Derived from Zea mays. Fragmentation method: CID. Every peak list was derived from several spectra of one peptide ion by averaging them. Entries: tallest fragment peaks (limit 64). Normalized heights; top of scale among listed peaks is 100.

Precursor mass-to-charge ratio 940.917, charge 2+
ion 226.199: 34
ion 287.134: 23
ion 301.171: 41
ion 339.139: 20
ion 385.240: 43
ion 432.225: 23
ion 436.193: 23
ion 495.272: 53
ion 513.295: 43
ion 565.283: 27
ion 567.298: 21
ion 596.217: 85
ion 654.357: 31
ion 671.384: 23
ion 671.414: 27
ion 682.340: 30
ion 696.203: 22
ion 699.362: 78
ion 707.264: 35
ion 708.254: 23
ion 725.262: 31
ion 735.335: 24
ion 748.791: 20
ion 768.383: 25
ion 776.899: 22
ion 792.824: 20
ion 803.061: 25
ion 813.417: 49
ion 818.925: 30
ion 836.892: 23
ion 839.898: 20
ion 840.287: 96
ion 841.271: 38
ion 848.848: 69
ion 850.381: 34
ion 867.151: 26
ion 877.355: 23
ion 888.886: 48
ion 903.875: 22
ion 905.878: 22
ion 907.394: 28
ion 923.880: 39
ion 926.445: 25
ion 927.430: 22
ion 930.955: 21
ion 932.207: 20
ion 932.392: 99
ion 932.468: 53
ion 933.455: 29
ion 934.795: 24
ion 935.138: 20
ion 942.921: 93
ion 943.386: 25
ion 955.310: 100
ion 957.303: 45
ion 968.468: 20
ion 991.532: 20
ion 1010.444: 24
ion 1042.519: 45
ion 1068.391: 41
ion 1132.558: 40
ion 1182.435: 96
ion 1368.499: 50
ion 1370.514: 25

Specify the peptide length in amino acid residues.
Number of residues: 15.

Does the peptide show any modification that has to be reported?
Yes. Modification list: carbamidomethylation on C12 and carbamidomethylation on C13.

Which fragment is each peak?
y3 436.193; y4 596.217; y5 725.262; y6 840.287; y7 955.310; y8 1068.391; y9 1182.435; y10 1368.499; y11 2+ 748.791; y13 2+ 848.848; b4 385.240; b5 513.295; b6 699.362; b7 813.417; y5-H2O 707.264; b6-NH3 682.340; a6 671.384; prec-NH3 2+ 932.392

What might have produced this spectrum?
* ALLSQWNLDDEC[Carbamidomethyl]C[Carbamidomethyl]TR | 99%

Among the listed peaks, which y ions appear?
y3, y4, y5, y6, y7, y8, y9, y10, y11 and y13.

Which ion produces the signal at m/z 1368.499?
That's y10 at m/z 1368.499, in other words the last 10 residues (WNLDDECCTR), charge 1+.